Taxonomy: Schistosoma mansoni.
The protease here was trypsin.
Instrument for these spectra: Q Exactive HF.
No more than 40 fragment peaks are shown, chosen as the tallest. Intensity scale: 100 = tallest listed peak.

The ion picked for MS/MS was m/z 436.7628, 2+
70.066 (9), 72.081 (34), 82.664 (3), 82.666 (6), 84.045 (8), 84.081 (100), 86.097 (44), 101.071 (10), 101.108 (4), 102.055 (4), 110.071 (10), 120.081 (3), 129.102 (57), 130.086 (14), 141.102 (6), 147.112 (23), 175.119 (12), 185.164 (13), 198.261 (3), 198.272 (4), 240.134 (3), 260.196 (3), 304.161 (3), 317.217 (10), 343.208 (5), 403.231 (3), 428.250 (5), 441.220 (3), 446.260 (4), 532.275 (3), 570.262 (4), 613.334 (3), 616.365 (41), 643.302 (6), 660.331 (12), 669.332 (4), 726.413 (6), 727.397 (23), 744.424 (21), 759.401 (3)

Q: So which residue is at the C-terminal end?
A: Lysine, symbol K.

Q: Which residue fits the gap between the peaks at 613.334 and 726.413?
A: The observed gap, 113.079, agrees with the residue mass of leucine or isoleucine (L/I), 113.084.

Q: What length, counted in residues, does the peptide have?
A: A total of 8 residues.

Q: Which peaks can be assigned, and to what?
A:
* 84.045 = imm(E-H2O)
* 84.081 = imm(K-NH3)
* 86.097 = imm(L/I)
* 101.071 = imm(Q)
* 101.108 = a1
* 102.055 = imm(E)
* 129.102 = y1-H2O
* 130.086 = y1-NH3
* 147.112 = y1
* 240.134 = b2-NH3
* 260.196 = y2
* 317.217 = y3
* 428.250 = precursor-NH3^2+
* 446.260 = y4
* 613.334 = b6
* 616.365 = y6
* 726.413 = b7
* 727.397 = y7-NH3
* 744.424 = y7

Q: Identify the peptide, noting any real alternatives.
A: KQGLEGLK, 99%

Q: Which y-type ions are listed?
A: y1, y2, y3, y4, y6 and y7.

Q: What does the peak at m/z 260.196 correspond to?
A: At m/z 260.196: y2, corresponding to the last 2 residues (LK), charge 1+.

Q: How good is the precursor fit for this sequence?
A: The computed m/z is 436.7636; the error is therefore -1.9 ppm.

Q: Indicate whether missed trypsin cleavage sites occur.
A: The sequence shows 1: after K1.